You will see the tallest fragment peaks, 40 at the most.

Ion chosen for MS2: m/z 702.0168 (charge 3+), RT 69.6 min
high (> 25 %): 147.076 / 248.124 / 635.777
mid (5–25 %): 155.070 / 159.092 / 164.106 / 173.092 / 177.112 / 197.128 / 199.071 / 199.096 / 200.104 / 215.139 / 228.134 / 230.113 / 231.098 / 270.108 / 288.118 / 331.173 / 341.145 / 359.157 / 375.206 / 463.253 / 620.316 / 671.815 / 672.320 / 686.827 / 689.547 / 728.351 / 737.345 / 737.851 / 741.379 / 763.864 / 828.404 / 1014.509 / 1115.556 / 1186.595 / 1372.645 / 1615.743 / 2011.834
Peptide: LNEDLRSWTAADTAAQITQ 0.99
Calculated monoisotopic mass: 2103.0233 Da; Precursor mass error: +2.5 ppm; Bonds covered: 10 of 18; Measured neutral mass: 2103.029 Da
Ions assigned:
147.076,y1
159.092,imm. W
173.092,TA internal
197.128,IT-H2O internal
200.104,AQ internal
215.139,IT internal
228.134,b2
230.113,y2-H2O
231.098,y2-NH3
248.124,y2
270.108,ADT-H2O internal
288.118,ADT internal
359.157,TAAD internal
620.316,b11-H2O²⁺
686.827,b12²⁺
728.351,b13-H2O²⁺
737.345,b13²⁺
737.851,b13²⁺ M+1
741.379,b6
763.864,b14-H2O²⁺
1014.509,b8
1115.556,b9
1186.595,b10
1372.645,b12
1615.743,b15

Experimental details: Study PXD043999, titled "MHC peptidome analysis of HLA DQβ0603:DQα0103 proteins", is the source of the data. The sample comes from Homo sapiens. Experimental condition: material: EBV-transformed B cell line, HLA-DQ peptidome. Digestion: none; peptides measured without protease treatment. Instrument = Q Exactive; fragmentation = HCD.